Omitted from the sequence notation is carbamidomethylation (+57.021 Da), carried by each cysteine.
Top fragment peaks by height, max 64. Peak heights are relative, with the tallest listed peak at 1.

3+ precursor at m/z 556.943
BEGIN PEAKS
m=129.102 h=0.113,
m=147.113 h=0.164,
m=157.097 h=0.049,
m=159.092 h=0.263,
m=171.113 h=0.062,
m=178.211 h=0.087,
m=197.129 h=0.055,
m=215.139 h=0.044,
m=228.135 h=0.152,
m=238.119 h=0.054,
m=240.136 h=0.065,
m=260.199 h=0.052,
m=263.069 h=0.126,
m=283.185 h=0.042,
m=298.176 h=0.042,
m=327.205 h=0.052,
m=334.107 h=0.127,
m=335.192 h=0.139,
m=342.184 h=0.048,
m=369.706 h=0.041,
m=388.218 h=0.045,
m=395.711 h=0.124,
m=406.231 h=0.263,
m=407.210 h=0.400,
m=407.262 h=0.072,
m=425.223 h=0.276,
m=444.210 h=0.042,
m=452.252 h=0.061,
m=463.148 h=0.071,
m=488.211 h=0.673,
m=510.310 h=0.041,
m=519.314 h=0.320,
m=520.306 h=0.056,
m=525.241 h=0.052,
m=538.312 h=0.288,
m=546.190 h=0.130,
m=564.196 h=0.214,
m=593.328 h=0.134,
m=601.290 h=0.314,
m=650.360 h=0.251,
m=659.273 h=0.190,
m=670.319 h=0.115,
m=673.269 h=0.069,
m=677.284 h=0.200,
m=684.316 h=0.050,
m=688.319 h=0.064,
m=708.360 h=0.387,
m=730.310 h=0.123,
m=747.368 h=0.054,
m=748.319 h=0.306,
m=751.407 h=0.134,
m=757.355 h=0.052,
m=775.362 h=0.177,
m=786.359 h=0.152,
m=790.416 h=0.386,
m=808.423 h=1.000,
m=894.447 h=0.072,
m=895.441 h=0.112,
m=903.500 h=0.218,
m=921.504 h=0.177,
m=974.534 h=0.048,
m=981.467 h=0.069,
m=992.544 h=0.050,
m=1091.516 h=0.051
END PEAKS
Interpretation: M[Oxidation]DAETLALGTMIATSK - 0.99
Elemental formula: C69H121N17O26S2
Monoisotopic mass: 1667.8110 Da
Share of listed intensity explained: 55%
Backbone bonds with an ion: 13 of 15
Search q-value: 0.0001
Precursor neutral mass: 1667.807 Da
Assigned peaks: y1+ +K (147.113); y3+ +TS (335.192); y4+ +A (406.231); y5+ +I (519.314); y6+ +M (650.360); y7+ +T (751.407); y8+ +G (808.423); y9+ +L (921.504); y10+ +A (992.544); b2+ +M[Oxidation]D (263.069); b3+ +A (334.107); b4+ +E (463.148); b5+ +T (564.196); b6+ +L (677.284); b7+ +A (748.319); y1-H2O+ (129.102); y3-H2O++ (159.092); y4-H2O+ (388.218); y8-H2O+ (790.416); y8-H2O++ (395.711); y9-H2O+ (903.500); y9-H2O++ (452.252); y10-H2O+ (974.534); b5-H2O+ (546.190); b6-H2O+ (659.273); b7-CH4SO+ (684.316); b7-H2O+ (730.310); internal LG (171.113); internal TL-H2O (197.129); internal TL (215.139)

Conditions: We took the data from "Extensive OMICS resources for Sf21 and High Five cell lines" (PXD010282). Organisms in this study: Spodoptera frugiperda and Trichoplusia ni. Sample conditions: strain: High Five; material: cells; extract: tryptic peptides, high pH reversed-phase prefractionated; method: MaxQuant Andromeda peak list, HCD FTMS. Peptides were produced with trypsin as the protease. Multiply charged fragments may be listed at their singly charged m/z, since the data were charge-deconvoluted.